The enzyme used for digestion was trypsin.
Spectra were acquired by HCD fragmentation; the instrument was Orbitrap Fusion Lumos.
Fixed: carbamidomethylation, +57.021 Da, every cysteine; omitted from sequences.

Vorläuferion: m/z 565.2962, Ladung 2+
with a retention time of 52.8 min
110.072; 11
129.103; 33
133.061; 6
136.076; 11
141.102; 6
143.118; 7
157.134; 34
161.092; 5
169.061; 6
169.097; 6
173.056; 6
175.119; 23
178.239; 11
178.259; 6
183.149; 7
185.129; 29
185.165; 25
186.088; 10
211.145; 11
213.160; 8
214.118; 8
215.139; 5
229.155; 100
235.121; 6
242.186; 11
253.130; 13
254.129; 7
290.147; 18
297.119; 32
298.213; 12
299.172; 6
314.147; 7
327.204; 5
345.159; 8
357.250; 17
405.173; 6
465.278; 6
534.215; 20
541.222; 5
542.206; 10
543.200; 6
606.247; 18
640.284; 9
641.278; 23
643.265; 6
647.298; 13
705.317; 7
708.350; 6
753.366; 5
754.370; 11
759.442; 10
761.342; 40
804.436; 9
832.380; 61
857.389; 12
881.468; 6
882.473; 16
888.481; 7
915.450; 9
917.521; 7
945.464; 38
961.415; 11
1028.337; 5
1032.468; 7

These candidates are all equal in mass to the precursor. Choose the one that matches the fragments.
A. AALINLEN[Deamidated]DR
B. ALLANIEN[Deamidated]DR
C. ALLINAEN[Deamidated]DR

B = ALLANIEN[Deamidated]DR. Looking at matched b and y ions, we get 6 for A, 10 for B and 8 for C.

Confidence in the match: secure
Interpreted peaks: {"157.134": "a2", "175.119": "y1", "185.129": "b2", "290.147": "y2", "298.213": "b3", "299.172": "int. LAN", "405.173": "y3", "465.278": "b5-H2O", "534.215": "y4", "647.298": "y5", "761.342": "y6", "832.380": "y7", "945.464": "y8"}